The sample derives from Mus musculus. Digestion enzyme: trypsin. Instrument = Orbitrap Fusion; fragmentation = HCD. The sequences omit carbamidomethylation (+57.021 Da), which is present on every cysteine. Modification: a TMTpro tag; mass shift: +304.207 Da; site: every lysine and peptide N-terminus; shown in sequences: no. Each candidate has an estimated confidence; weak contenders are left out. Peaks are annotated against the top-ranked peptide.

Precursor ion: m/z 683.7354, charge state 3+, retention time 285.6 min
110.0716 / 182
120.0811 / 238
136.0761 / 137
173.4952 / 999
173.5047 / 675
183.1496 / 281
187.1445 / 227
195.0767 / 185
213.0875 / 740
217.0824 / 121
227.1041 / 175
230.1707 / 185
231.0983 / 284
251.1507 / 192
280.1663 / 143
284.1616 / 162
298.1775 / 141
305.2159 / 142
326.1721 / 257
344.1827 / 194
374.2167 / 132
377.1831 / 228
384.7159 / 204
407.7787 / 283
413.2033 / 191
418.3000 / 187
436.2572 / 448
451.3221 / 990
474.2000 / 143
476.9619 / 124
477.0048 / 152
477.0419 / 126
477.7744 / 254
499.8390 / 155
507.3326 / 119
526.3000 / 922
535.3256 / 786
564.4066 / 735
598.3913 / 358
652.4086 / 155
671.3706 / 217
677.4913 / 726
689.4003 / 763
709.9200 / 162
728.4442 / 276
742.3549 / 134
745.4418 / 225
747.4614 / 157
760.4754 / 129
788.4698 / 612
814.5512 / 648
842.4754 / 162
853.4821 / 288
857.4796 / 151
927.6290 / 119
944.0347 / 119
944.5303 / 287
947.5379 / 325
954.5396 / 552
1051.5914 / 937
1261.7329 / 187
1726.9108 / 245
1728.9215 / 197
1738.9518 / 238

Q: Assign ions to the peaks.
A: 374.22 -> y3 +AQR | 728.44 -> y6 +IQL | 857.48 -> y7 +E | 954.54 -> y8 +P | 477.77 -> y8^2+ | 1051.59 -> y9 +P | 526.30 -> y9^2+ | 1261.73 -> y11 +PL | 436.26 -> b1 +M | 535.33 -> b2 +V | 689.40 -> b4 +PG | 788.47 -> b5 +V | 507.33 -> a2 | 760.48 -> a5 | 305.22 -> tag ion

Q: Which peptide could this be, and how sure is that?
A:
1. MVPGVPLPPEIQLAQR (0.99)

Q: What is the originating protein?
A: Ribosomal RNA processing protein 1 homolog A (Rrp1, P56183), residues 1 to 16.

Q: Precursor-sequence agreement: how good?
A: Calculated m/z 683.7332 implies an error of +3.2 ppm.

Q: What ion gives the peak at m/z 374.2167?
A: Assignment for m/z 374.2167: y3, i.e. the last 3 residues (AQR), charge 1+.